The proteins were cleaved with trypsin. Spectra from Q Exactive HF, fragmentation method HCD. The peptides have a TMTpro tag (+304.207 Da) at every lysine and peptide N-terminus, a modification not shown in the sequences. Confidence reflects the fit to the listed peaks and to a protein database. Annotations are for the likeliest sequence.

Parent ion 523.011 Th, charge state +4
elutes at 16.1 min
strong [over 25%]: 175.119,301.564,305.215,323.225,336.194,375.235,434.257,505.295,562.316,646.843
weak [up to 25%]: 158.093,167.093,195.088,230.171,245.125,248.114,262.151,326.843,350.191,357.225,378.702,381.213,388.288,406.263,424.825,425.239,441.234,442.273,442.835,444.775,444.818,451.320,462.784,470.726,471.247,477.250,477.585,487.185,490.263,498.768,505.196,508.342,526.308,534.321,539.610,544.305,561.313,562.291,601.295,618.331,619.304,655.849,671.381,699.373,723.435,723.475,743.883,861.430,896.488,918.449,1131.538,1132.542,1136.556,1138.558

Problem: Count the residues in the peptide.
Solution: 13 residues.

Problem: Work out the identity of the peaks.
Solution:
175.119 → y(1)+
262.151 → y(2)+
375.235 → y(3)+
490.263 → y(4)+
619.304 → y(5)+
526.308 → y(6)++
434.257 → b(1)+
505.295 → b(2)+
562.316 → b(3)+
699.373 → b(4)+
350.191 → b(4)++
378.702 → b(5)++
158.093 → y(1)-NH3+
245.125 → y(2)-NH3+
357.225 → y(3)-H2O+
601.295 → y(5)-H2O+
618.331 → y(8)-H3PO4++
646.843 → y(9)-H3PO4++
743.883 → y(11)-H3PO4++
544.305 → b(3)-H2O+
470.726 → b(7)-H3PO4++
406.263 → a(1)+
534.321 → a(3)+
671.381 → a(4)+
167.093 → internal GH-CO
195.088 → internal GH
305.215 → whole tag

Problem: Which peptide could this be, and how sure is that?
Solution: EAGHGS(ph)DKEDISR
Conf.: 0.99

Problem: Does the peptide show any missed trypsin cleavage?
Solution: n = 1; after K8.